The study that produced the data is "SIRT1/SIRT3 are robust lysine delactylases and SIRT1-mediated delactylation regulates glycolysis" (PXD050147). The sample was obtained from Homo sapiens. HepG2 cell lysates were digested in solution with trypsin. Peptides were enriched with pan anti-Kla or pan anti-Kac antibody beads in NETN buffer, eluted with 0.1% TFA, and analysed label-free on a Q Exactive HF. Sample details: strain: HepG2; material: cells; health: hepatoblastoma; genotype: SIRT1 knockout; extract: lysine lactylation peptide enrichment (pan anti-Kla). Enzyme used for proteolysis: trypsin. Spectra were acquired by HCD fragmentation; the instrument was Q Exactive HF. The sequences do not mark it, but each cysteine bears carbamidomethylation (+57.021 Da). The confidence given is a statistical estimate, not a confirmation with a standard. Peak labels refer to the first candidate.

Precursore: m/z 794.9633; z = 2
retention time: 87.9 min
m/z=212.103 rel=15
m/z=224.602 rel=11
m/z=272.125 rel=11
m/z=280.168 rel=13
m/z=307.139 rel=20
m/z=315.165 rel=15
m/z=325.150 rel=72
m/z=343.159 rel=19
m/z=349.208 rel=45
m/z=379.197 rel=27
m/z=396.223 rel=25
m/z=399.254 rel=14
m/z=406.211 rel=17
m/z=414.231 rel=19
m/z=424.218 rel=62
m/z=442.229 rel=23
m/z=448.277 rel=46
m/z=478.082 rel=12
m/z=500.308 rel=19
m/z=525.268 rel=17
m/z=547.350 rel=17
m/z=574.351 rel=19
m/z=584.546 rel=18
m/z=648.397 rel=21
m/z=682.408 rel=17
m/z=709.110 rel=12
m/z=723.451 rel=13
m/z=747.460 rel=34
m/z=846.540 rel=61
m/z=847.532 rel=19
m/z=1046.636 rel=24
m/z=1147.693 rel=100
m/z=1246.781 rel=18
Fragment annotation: 1147.693 [y10] | 325.150 [b4-H2O] | 424.218 [b5-H2O] | 846.540 [y8] | 448.277 [y4] | 349.208 [y3] | 747.460 [y7] | 1046.636 [y9] | 442.229 [b5] | 648.397 [y6] | 574.351 [y10(2+)] | 500.308 [int VTK[Lactyl]V] | 343.159 [b4] | 1246.781 [y11] | 525.268 [b6-H2O] | 547.350 [y5] | 315.165 [a4]
Suggested sequence: SGPTVTK[Lactyl]VVTVVTTK, moderate, 75%; or something unlisted, very low, 25%
Neutral mass: 1587.912 Da